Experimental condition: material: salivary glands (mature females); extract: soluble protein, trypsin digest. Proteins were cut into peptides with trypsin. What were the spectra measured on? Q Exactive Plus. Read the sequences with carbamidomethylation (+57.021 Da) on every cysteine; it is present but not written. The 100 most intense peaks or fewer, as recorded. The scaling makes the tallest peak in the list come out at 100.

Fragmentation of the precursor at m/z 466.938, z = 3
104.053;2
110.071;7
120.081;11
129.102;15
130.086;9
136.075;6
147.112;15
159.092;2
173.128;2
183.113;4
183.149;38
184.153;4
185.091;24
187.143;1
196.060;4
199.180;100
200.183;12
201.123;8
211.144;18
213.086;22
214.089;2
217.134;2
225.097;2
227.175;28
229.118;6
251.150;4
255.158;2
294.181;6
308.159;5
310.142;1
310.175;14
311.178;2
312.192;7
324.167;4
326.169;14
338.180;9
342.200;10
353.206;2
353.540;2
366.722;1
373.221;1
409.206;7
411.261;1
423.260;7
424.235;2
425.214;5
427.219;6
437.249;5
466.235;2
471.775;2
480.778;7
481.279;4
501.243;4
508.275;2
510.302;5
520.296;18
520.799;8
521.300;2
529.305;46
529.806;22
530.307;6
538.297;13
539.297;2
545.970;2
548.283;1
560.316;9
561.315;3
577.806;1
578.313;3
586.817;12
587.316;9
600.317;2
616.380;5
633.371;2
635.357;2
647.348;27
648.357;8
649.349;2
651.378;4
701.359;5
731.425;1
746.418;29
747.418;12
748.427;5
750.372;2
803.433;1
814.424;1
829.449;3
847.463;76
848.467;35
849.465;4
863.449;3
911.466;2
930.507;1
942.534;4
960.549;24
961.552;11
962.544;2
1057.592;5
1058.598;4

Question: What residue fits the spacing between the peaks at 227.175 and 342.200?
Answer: They sit 115.025 apart, and that matches aspartate (D) (residue mass 115.027).

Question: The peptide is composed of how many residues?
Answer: 12 residues.

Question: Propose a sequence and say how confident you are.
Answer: LLDPLTVSHLYK
P(correct): 99%

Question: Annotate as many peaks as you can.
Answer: 147.11 is y(1); 310.18 is y(2); 423.26 is y(3); 560.32 is y(4); 647.35 is y(5); 746.42 is y(6); 847.46 is y(7); 424.24 is y(7)^2+; 960.55 is y(8); 480.78 is y(8)^2+; 1057.59 is y(9); 529.31 is y(9)^2+; 353.21 is y(9)^3+; 586.82 is y(10)^2+; 227.18 is b(2); 342.20 is b(3); 129.10 is y(1)-18; 130.09 is y(1)-17; 829.45 is y(7)-18; 942.53 is y(8)-18; 471.78 is y(8)-18^2+; 520.30 is y(9)-18^2+; 577.81 is y(10)-18^2+; 199.18 is a(2); 173.13 is int TV-28; 183.11 is int TV-18; 183.15 is int PL-28; 185.09 is int DP-28; 201.12 is int TV; 211.14 is int PL; 213.09 is int DP; 225.10 is int SH; 229.12 is int LD; 251.15 is int HL; 294.18 is int PLT-18; 312.19 is int PLT; 324.17 is int VSH; 326.17 is int LDP; 338.18 is int SHL; 411.26 is int PLTV; 425.21 is int TVSH; 427.22 is int DPLT; 437.25 is int VSHL; 501.24 is int SHLY; 110.07 is imm(H); 136.08 is imm(Y); 184.15 is int PL-28 isotope; 200.18 is a(2) isotope; 214.09 is int DP isotope; 311.18 is y(2) isotope; 353.54 is y(9)^3+ isotope; 481.28 is y(8)^2+ isotope; 520.80 is y(9)-18^2+ isotope; 521.30 is y(9)-18^2+ 2nd isotope; 529.81 is y(9)^2+ isotope; 530.31 is y(9)^2+ 2nd isotope; 561.32 is y(4) isotope; 587.32 is y(10)^2+ isotope; 648.36 is y(5) isotope; 747.42 is y(6) isotope; 748.43 is y(6) 2nd isotope; 848.47 is y(7) isotope; 849.47 is y(7) 2nd isotope; 961.55 is y(8) isotope; 1058.60 is y(9) isotope